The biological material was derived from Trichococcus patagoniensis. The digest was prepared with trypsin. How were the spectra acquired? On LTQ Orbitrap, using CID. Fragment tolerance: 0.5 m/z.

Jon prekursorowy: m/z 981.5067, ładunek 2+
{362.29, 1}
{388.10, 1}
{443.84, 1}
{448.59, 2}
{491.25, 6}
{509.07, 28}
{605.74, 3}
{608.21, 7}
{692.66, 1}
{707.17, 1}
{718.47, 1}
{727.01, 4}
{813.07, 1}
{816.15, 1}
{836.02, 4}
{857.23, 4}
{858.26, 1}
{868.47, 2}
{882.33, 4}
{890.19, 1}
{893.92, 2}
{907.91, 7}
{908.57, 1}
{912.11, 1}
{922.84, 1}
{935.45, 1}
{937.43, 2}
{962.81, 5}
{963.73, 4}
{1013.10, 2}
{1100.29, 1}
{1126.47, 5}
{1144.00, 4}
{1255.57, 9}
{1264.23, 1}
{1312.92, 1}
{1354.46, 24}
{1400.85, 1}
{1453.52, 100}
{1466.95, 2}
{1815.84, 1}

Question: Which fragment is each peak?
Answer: 509.07 y4, 608.21 y5, 707.17 y6, 836.02 y7, 868.47 y15(2+), 1013.10 b9, 1126.47 b10, 1255.57 b11, 1354.46 b12, 1453.52 b13, 857.23 b15(2+), 907.91 b16(2+)

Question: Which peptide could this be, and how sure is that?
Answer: IIGDYNHVTLEVVPYTE, fairly high